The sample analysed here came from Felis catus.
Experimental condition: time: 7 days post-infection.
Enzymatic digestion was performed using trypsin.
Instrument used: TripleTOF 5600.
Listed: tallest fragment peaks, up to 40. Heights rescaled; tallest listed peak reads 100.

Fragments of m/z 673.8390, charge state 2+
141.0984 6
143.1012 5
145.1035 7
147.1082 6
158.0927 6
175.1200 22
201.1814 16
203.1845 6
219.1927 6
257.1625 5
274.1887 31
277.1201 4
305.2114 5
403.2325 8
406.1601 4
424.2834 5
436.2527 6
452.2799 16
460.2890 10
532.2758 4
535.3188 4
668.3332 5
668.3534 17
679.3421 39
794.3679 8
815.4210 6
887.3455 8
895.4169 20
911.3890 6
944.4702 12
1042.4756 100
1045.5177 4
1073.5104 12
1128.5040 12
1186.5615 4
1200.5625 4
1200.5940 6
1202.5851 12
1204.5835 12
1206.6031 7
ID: [iTRAQ8plex]-FTDFEEVR 0.90
PTMs: an iTRAQ 8-plex tag on the N-terminus
Explained intensity: 49%
Bonds covered: 7 of 7
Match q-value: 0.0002
Annotation: 175.12 = y1, 274.19 = y2, 403.23 = y3, 532.28 = y4, 679.34 = y5, 794.37 = y6, 895.42 = y7, 452.28 = b1, 668.35 = b3, 815.42 = b4, 944.47 = b5, 1073.51 = b6, 158.09 = y1-17, 257.16 = y2-17, 535.32 = b2-18, 424.28 = a1, 1045.52 = a6, 277.12 = int. FE, 406.16 = int. FEE, 305.21 = cleaved tag